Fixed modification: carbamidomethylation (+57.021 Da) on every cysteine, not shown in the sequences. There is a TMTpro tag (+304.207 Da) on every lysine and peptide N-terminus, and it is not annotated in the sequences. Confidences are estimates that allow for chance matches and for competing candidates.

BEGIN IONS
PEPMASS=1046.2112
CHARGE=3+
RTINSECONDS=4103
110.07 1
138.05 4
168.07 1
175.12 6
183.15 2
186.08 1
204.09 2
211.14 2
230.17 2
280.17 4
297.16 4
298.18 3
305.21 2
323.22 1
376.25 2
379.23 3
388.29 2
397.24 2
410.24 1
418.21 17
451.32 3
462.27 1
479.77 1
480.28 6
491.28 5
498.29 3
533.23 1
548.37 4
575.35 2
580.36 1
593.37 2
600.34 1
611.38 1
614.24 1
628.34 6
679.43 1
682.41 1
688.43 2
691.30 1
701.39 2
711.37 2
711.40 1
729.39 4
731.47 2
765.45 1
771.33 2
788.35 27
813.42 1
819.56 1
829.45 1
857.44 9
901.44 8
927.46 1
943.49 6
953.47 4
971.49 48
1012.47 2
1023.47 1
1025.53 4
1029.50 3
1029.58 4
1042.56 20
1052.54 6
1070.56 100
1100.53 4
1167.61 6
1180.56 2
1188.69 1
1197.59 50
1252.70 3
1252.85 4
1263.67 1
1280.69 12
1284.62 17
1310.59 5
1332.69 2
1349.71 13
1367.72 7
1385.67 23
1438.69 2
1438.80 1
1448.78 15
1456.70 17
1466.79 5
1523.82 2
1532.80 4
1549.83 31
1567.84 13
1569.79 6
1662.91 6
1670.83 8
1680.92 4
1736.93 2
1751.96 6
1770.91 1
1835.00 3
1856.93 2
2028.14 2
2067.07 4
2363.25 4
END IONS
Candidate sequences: {"GEHTQNVPLSVTLATSPAQLPSADGADR": "99%"}
Mods: only the fixed ones
Calculated mass: 3135.6121 Da
Precursor error: -0.1 ppm
Intensity explained: 87%
Cleavages seen: 23 of 27
Neutral mass: 3135.612 Da
Annotated peaks:
imm H 110.07
y1+ 175.12
PL-CO internal 183.15
PL internal 211.14
PLS-H2O internal 280.17
PAQ internal 297.16
PLS internal 298.18
cleaved tag 305.21
VPLS internal 397.24
PAQL internal 410.24
y4+ 418.21
b2+ 491.28
PLSVT internal 498.29
y5+ 533.23
a3+ 600.34
PLSVTL internal 611.38
b3+ 628.34
y7+ 691.30
a4+ 701.39
b4-H2O+ 711.37
b4+ 729.39
y8-NH3+ 771.33
y8+ 788.35
a5+ 829.45
b5+ 857.44
y9+ 901.44
a6+ 943.49
b6-H2O+ 953.47
b6+ 971.49
y10-NH3+ 1012.47
y21-NH3++ 1025.53
y10+ 1029.50
a7+ 1042.56
b7-H2O+ 1052.54
b7+ 1070.56
y11+ 1100.53
b8+ 1167.61
y12-NH3+ 1180.56
y12+ 1197.59
a9+ 1252.70
b9-NH3+ 1263.67
b9+ 1280.69
y13+ 1284.62
b10-H2O+ 1349.71
b10+ 1367.72
y14+ 1385.67
y15-H2O+ 1438.69
a11+ 1438.80
b11-H2O+ 1448.78
y15+ 1456.70
b11+ 1466.79
b12-H2O+ 1549.83
b12+ 1567.84
y16+ 1569.79
b13-H2O+ 1662.91
y17+ 1670.83
b13+ 1680.92
b14+ 1751.96
b15-H2O+ 1835.00
y19+ 1856.93
y21+ 2067.07

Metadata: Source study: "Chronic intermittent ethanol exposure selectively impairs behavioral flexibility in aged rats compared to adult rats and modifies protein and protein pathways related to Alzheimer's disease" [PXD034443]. Derived from Rattus norvegicus. Sample conditions: material: hippocampus; time: young adult (8 weeks old at start); tmt mix: ethanol gavage and water gavage rats; fraction: 22. Protein cleavage by trypsin. The mass spectrometer was Q Exactive HF.